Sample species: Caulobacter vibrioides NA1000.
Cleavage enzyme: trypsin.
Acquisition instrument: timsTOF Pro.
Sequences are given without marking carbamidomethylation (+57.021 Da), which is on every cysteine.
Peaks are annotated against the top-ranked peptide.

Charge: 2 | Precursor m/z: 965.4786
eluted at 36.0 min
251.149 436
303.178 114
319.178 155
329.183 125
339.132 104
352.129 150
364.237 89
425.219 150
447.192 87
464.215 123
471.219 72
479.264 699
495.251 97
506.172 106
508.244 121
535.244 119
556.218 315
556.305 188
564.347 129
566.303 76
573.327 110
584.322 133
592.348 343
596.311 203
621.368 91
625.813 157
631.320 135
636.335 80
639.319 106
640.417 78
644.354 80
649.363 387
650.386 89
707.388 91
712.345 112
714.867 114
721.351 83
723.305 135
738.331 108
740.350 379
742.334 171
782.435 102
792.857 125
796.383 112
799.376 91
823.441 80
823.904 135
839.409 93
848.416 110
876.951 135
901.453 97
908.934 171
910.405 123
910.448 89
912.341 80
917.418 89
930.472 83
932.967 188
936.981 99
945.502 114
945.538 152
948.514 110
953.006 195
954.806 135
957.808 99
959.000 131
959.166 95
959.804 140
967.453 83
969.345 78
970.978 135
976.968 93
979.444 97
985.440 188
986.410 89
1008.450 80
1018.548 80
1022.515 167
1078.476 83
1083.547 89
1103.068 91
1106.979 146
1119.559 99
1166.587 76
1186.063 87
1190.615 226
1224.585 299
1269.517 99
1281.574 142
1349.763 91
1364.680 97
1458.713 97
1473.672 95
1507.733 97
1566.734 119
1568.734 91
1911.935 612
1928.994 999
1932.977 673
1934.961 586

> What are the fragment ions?
b2+: 251.149
y2+: 303.178
b3+: 364.237
b4+: 479.264
a5+: 564.347
b12++: 566.303
b5+: 592.348
a6+: 621.368
b6+: 649.363
y6+: 799.376
y17++: 908.934
b10+: 945.502
y8+: 985.440
y11+: 1224.585
y12+: 1281.574
y15+: 1566.734

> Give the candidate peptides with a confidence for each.
IHIDLGGPAAADMTYTQR - 0.99

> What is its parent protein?
Glycerophosphotransferase-related protein (CCNA_01225, A0A0H3C7F6), residues 256 to 273.

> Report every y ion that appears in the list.
y2, y6, y8, y11, y12, y15 and y17.

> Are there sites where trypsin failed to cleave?
Missed cleavages: none.

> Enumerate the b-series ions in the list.
b2, b3, b4, b5, b6, b10 and b12.